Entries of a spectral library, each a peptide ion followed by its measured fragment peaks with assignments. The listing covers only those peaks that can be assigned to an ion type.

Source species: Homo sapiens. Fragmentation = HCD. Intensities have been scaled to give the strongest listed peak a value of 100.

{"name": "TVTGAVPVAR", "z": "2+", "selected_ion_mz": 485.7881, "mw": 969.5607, "peaks": [[173.129,59,"a2"],[175.119,3,"y1"],[201.124,39,"b2"],[230.114,7,"int(TGA)"],[246.156,2,"y2"],[302.172,7,"b3"],[329.183,7,"int(VTGA)"],[385.731,7,"y8 2+"],[412.218,3,"b5-H2O"],[442.278,31,"y4"],[476.783,16,"precursor-H2O 2+"],[511.292,2,"b6-H2O"],[541.345,8,"y5"],[612.382,6,"y6"],[669.406,21,"y7"],[770.453,100,"y8"]]}
Confidence: confident, 99%

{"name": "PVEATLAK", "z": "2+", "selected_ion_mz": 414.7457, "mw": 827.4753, "peaks": [[129.103,24,"y1-H2O"],[130.087,14,"y1-NH3"],[147.114,17,"y1"],[169.134,100,"a2"],[197.129,26,"b2"],[218.151,21,"y2"],[284.125,15,"int(EAT-H2O)"],[302.139,11,"int(EAT)"],[326.173,10,"b3"],[331.235,14,"y3"],[369.213,4,"a4"],[397.212,23,"b4"],[432.284,11,"y4"],[480.249,10,"b5-H2O"],[503.323,19,"y5"],[614.353,14,"y6-H2O"],[632.364,66,"y6"],[731.437,37,"y7"]]}
Confidence: confident, 99%

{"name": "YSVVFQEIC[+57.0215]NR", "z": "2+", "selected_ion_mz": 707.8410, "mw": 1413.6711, "peaks": [[101.071,11,"immonium Q"],[102.055,9,"immonium E"],[120.081,41,"immonium F"],[136.075,60,"immonium Y"],[175.119,26,"y1"],[187.107,15,"int(SV)"],[219.149,8,"int(VF-CO)"],[223.107,21,"a2"],[233.091,32,"b2-H2O"],[247.143,7,"int(VF)"],[251.102,29,"b2"],[276.132,9,"int(FQ)"],[286.175,10,"int(SVV)"],[289.160,9,"y2"],[332.160,67,"b3-H2O"],[350.171,19,"b3"],[449.189,19,"y3"],[562.275,23,"y4"],[691.316,31,"y5"],[802.354,11,"y6-NH3"],[819.376,38,"y6"],[966.444,100,"y7"],[1065.511,44,"y8"],[1251.598,8,"y10"]]}
Confidence: confident, 99%

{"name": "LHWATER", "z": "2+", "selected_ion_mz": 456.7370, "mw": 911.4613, "peaks": [[110.071,21,"immonium H"],[158.092,1,"y1-NH3"],[159.091,2,"immonium W"],[175.118,12,"y1"],[223.155,15,"a2"],[231.098,1,"int(TE)"],[251.149,45,"b2"],[287.136,1,"y2-NH3"],[296.151,5,"b5-H2O 2+"],[324.146,4,"int(HW)"],[388.182,1,"y3-NH3"],[400.194,33,"y6 2+"],[405.208,4,"y3"],[437.226,6,"b3"],[447.733,1,"precursor-H2O 2+"],[476.245,24,"y4"],[645.297,4,"y5-NH3"],[662.323,100,"y5"],[799.382,3,"y6"]]}
Confidence: confident, 99%